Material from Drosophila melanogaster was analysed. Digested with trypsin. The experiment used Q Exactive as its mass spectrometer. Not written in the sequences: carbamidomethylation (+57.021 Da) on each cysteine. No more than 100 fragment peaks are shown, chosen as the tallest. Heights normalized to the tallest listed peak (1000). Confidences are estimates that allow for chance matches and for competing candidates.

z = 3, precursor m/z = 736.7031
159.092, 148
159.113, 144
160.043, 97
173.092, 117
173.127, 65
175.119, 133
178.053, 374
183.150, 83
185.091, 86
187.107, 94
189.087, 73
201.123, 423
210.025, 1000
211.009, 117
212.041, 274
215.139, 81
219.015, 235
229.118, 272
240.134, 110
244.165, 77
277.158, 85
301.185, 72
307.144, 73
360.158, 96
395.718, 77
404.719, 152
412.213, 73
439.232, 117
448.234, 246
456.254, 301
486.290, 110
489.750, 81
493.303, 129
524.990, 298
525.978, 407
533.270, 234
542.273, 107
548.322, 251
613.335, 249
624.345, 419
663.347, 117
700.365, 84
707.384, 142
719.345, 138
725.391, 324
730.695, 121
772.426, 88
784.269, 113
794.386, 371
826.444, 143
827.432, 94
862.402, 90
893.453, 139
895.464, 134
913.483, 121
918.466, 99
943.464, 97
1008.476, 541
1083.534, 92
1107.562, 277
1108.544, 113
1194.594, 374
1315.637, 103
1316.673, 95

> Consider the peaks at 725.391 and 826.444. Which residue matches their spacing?
That is a gap of 101.053, so it matches threonine (T) (residue mass 101.048).

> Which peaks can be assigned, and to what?
307.144 (y2+), 548.322 (y4+), 663.347 (y5+), 794.386 (y6+), 893.453 (y7+), 1008.476 (y8+), 1107.562 (y9+), 1194.594 (y10+), 456.254 (b4+), 277.158 (b5++), 624.345 (b6+), 725.391 (b7+), 826.444 (b8+), 913.483 (b9+), 1315.637 (b13+), 439.232 (b4-NH3+), 707.384 (b7-H2O+), 404.719 (b8-H2O++), 895.464 (b9-H2O+), 448.234 (b9-H2O++), 1083.534 (b11-H2O+), 542.273 (b11-H2O++), 730.695 (p-H2O+++), 159.113 (internal SV-CO), 173.092 (internal AT), 187.107 (internal SV), 189.087 (internal TS)

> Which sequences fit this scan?
RGELPATTSTSVDVMDKLCK, confident